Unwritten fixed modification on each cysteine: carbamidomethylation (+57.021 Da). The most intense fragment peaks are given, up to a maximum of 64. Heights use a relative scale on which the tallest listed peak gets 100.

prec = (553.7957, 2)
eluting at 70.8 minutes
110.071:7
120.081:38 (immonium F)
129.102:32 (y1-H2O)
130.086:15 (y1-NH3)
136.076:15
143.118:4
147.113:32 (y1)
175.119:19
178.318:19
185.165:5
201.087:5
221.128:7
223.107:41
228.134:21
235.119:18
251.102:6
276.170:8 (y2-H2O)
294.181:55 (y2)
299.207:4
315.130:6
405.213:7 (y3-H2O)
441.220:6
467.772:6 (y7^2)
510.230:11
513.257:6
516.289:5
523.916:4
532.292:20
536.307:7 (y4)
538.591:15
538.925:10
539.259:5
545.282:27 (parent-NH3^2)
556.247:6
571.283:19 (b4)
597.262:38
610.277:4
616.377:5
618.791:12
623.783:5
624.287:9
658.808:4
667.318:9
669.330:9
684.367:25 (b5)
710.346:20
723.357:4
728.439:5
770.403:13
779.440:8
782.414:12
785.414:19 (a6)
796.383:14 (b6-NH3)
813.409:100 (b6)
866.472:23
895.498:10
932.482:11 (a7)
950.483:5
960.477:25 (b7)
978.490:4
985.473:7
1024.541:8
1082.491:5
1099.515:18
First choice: (carb)-ERLELEFK
ID confidence: 60%

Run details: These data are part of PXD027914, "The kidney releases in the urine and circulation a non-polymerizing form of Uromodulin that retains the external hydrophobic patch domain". Conditions of this sample: organism: Homo sapiens; method: Orbitrap Fusion Lumos, trypsin digest, EThcD. The peptides come from proteins digested with trypsin. Precursors were fragmented using HCD.